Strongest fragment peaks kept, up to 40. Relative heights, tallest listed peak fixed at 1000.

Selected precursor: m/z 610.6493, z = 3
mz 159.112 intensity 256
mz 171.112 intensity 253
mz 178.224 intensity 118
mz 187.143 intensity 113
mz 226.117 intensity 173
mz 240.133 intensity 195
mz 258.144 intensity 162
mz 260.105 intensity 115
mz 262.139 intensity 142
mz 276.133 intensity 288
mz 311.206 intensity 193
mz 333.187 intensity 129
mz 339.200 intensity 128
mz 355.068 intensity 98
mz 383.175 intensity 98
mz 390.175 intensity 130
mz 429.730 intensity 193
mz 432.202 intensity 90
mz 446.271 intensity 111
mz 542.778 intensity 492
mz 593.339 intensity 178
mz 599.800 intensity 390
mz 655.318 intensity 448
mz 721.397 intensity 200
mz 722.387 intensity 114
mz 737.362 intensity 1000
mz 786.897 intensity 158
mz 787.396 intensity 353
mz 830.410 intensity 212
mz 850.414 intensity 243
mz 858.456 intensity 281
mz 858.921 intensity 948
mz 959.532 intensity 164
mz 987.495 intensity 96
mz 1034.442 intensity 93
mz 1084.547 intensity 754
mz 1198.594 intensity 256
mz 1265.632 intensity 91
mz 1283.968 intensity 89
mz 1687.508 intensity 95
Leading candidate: IGSVFQNPEHQFLTGR (99%)
Modifications: none; Elemental formula: C82H124N24O24; Precursor error: +2.2 ppm; Explained intensity: 75%; Protein match: ABC transporter related protein (MSMEI_6542, I7FVL1); Organism: Mycolicibacterium smegmatis; Measured neutral mass: 1828.926 Da; Residues the ladder does not order: F5-Q6, T14-R16
Labelled peaks: y3 = 333.187, y4 = 446.271, y5 = 593.339, y6 = 721.397, y7 = 858.456, y7²⁺ = 429.730, y8 = 987.495, y9 = 1084.547, y9²⁺ = 542.778, y10 = 1198.594, y10²⁺ = 599.800, y12²⁺ = 737.362, y13²⁺ = 786.897, y14²⁺ = 830.410, y15²⁺ = 858.921, b2 = 171.112, b3 = 258.144, y11-NH3²⁺ = 655.318, y15-NH3²⁺ = 850.414, b3-H2O = 240.133, b4-H2O = 339.200, FQ internal = 276.133, FQN internal = 390.175

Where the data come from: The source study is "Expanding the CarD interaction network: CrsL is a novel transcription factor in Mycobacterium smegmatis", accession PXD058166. Origin (species): Mycolicibacterium smegmatis. Recorded for this sample: material: cells; genotype: ApeB-FLAG; treatment: anhydrotetracycline induction; dose: 10 ng/mL anhydrotetracycline; time: stationary phase (24 h); medium: Middlebrook 7H9 with 0.2% glycerol and 0.05% Tween 80; extract: anti-FLAG immunoprecipitation eluate. The proteins were cleaved with trypsin. The instrument was Orbitrap Fusion Lumos, and the fragmentation method was HCD.